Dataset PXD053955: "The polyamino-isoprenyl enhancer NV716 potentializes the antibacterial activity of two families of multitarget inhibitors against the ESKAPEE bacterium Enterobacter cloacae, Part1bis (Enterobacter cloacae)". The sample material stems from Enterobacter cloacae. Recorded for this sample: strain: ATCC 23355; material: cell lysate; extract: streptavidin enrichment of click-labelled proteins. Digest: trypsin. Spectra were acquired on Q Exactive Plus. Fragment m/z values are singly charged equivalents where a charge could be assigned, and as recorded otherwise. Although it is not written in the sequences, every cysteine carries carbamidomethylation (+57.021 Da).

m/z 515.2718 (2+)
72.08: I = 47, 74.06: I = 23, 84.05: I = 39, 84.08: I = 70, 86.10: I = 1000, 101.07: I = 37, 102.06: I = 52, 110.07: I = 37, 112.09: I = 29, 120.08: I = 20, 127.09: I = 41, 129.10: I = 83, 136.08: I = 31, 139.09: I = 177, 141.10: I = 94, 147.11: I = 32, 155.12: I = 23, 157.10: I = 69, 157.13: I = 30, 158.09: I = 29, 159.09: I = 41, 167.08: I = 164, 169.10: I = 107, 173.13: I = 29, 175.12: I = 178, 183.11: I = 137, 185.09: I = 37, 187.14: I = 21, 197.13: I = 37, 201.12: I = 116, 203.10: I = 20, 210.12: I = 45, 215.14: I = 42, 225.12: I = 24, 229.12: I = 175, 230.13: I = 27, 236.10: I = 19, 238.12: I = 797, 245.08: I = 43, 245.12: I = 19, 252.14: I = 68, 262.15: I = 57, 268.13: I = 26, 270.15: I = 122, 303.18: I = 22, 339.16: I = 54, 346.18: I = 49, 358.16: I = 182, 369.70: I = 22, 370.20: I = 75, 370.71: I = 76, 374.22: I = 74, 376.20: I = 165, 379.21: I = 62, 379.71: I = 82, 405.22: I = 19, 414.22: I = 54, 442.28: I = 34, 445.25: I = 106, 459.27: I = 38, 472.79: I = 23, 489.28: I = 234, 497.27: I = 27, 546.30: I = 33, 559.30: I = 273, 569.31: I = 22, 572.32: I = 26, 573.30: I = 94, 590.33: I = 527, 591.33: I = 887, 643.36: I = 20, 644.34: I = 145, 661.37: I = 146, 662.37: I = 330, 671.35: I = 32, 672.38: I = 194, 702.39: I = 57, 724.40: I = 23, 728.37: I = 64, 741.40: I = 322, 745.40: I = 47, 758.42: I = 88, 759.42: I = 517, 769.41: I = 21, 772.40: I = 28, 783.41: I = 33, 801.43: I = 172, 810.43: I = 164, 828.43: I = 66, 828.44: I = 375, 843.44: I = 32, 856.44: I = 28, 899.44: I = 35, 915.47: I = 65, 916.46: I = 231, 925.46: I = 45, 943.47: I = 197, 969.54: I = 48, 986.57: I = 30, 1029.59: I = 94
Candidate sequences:
* LDELNAAQR (prob. 99%)
Calculated mass: 1028.5251 Da
Backbone bonds with an ion: 8 of 8
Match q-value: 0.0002
Residues the ladder does not order: none
Annotation:
mz,ion
86.10,L/I immonium
559.30,y5
916.46,y8
672.38,y6
358.16,b3
175.12,y1
229.12,b2
801.43,y7
201.12,a2
445.25,y4
374.22,y3
102.06,E immonium
84.05,E-H2O immonium
101.07,Q immonium
783.41,y7-H2O
158.09,y1-NH3
112.09,R-NH3 immonium
303.18,y2